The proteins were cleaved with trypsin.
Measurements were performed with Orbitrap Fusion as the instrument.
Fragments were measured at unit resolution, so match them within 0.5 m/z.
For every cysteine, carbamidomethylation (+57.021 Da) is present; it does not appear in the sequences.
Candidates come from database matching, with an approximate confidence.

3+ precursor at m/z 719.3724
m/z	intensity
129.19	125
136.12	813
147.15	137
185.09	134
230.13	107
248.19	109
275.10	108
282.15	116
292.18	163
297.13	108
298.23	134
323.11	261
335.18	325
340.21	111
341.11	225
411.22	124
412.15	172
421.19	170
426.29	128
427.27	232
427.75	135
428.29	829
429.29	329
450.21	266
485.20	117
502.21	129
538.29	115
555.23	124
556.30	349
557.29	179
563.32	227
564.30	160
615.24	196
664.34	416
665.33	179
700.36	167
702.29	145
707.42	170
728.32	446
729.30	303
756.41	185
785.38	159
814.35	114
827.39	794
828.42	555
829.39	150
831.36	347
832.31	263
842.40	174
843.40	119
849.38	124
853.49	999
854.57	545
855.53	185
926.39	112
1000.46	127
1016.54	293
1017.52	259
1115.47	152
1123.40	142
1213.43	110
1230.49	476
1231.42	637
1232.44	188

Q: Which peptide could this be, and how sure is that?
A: QTQASGFEYQYPTVKPALK - confident

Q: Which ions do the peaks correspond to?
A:
147.15	y1 +K
428.29	y4 +PAL
556.30	y5 +K
756.41	y7 +TV
853.49	y8 +P
427.27	y8++
1016.54	y9 +Y
230.13	b2 +QT
849.38	b8
538.29	y5-H2O
341.11	b3-NH3
412.15	b4-NH3
555.23	b6-H2O
702.29	b7-H2O
831.36	b8-H2O
411.22	y4-NH3 or b4-H2O
136.12	imm. Y
429.29	y4 iso1
854.57	y8 iso1